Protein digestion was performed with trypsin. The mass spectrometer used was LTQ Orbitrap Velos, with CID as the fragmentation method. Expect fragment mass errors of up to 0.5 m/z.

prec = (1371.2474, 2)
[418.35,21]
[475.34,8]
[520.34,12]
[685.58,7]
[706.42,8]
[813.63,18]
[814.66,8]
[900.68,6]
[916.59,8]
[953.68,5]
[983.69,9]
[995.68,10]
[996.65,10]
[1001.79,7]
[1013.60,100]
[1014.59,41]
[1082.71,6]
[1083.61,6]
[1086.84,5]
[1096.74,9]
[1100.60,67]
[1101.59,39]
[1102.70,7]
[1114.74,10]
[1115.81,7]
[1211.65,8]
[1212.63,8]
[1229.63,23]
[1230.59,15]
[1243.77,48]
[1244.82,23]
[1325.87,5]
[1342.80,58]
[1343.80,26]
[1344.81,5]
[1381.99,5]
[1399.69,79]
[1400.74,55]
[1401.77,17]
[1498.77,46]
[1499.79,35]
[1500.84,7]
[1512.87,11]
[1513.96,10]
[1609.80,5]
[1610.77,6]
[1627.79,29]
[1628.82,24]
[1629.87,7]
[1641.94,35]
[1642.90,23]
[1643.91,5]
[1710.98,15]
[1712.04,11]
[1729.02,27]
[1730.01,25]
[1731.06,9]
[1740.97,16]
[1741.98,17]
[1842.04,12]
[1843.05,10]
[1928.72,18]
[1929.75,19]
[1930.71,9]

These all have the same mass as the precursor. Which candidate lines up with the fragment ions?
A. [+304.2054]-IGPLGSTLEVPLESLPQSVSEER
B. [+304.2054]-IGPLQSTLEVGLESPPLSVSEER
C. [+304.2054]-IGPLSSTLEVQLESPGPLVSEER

Select B ([+304.2054]-IGPLQSTLEVGLESPPLSVSEER).

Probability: 99%
Assigned peaks:
- 1013.60: y9
- 1399.69: y13
- 1100.60: y10
- 1342.80: b10 or y12
- 1400.74: y13 M+1
- 1243.77: b9
- 1498.77: y14
- 1014.59: y9 M+1
- 1101.59: y10 M+1
- 1499.79: y14 M+1
- 1641.94: b13
- 1627.79: y15
- 1729.02: b14
- 1730.01: b14 M+1
- 1628.82: y15 M+1
- 1244.82: b9 M+1
- 1642.90: b13 M+1
- 1229.63: y11
- 418.35: b1
- 813.63: b5
- 1741.98: y16 M+1
- 1740.97: y16
- 1710.98: b14-H2O
- 1230.59: y11 M+1
- 1842.04: y17
- 520.34: y4
- 1512.87: b12
- 1712.04: b14-H2O M+1
- 1843.05: y17 M+1
- 1513.96: b12 M+1
- 1114.74: b8
- 983.69: b7-H2O
- 1096.74: b8-H2O
- 706.42: y6
- 475.34: b2
- 1211.65: y11-H2O
- 916.59: y8
- 685.58: b4
- 1001.79: b7
- 1115.81: b8 M+1
- 1082.71: y10-H2O
- 1610.77: y15-NH3
- 900.68: b6
- 1325.87: b10-NH3
- 1609.80: y15-H2O
- 1381.99: b11-H2O
- 1086.84: a8